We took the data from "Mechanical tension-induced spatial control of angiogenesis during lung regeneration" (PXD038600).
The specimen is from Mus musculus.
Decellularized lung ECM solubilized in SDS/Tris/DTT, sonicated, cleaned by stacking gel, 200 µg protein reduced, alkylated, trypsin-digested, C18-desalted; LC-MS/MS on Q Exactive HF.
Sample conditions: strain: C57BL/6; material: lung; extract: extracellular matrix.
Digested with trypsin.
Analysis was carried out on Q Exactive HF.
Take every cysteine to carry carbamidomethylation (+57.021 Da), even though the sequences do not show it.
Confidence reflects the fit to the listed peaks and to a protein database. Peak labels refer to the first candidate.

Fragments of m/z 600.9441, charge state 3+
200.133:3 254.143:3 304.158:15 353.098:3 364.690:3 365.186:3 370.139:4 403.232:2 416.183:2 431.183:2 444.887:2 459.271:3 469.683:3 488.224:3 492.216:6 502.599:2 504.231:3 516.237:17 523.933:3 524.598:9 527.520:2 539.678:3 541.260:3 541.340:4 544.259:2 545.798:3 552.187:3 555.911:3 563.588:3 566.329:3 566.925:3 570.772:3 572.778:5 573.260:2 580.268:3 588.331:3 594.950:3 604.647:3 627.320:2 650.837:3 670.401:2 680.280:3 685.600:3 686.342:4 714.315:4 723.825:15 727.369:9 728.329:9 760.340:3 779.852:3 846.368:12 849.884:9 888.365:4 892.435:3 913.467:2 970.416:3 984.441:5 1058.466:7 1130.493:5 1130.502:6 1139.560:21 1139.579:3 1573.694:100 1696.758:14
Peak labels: 1573.694 -> y14; 516.237 -> y4; 304.158 -> y2; 846.368 -> y7; 1130.502 -> y9; 492.216 -> y8 2+; 686.342 -> y6; 714.315 -> y12-H2O 2+; 594.950 -> precursor-H2O 3+
Assignment: NIGASVEFHCAVPN(+0.98)ER
Est. probability: 85%
Molecular formula: C76H117N23O26S
Monoisotopic mass: 1799.8261 Da
Intensity explained: 41%
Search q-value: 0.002
Protein: Basement membrane-specific heparan sulfate proteoglycan core protein (Hspg2, Q05793)
Protein positions: 2733-2748
Order taken from the database: N1-I2, G3-E7, A11-V12, P13-N14, E15-R16